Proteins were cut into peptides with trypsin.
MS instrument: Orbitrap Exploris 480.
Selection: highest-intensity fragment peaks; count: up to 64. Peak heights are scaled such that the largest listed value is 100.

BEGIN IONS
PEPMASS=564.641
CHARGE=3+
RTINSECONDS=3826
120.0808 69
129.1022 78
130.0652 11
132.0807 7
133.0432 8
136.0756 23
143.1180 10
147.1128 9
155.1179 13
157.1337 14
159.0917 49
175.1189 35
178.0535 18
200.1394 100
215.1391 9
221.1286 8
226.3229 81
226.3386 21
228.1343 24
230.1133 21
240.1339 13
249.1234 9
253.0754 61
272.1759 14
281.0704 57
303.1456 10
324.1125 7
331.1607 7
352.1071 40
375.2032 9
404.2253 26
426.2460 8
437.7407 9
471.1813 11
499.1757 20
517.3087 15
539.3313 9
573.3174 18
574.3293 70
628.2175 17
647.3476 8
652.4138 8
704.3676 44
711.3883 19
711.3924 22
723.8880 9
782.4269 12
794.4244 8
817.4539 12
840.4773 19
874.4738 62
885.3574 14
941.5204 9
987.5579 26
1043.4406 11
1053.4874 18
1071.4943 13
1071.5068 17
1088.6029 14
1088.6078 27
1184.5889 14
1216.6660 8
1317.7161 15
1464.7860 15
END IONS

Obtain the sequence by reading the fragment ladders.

Since the precursor at m/z 564.641 has charge 3+, its neutral mass is 1690.901 Da.

Here is the y series, read from the C-terminus and starting from water plus a proton (19.018):
y1 175.1189: +156.1011 = R
y(n) 647.3476: +472.2287 = an unresolved gap
y(n) 704.3676: +57.0200 = G
y(n) 817.4539: +113.0863 = L/I
y(n) 874.4738: +57.0199 = G
y(n) 987.5579: +113.0841 = L/I
y(n) 1088.6078: +101.0499 = T
y(n) 1216.6660: +128.0582 = Q
y(n) 1317.7161: +101.0501 = T
y(n) 1464.7860: +147.0699 = F
Beyond the last y ion, up to the whole peptide (MH+): 227.12 = possibly A + R, or L/I + N, or Q + V (order not shown)

b series, N-terminal end first, starting from the mass of a proton (1.007):
b2 228.1343: +227.1270 = possibly A + R, or L/I + N, or Q + V (order not shown)
b3 375.2032: +147.0689 = F

Sequence with mass gaps: [227.1270 Da]FTQTLGLG[472.2287 Da]R. Any L could be I.

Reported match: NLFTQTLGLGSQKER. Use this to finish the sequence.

- NL: calculated 227.127, observed 227.1270
- SQKE: calculated 472.228, observed 472.2287
The peptide's calculated mass is 1690.900 Da.

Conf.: almost certain, 99%
Fragment annotation:
* 175.1189 = y1
* 647.3476 = y5
* 704.3676 = y6
* 817.4539 = y7
* 874.4738 = y8
* 437.7407 = y8^2
* 987.5579 = y9
* 1088.6078 = y10
* 1216.6660 = y11
* 1317.7161 = y12
* 1464.7860 = y13
* 228.1343 = b2
* 375.2032 = b3
* 723.8880 = y13-H2O^2
* 200.1394 = a2
* 331.1607 = int(TQT)
* 120.0808 = Imm-F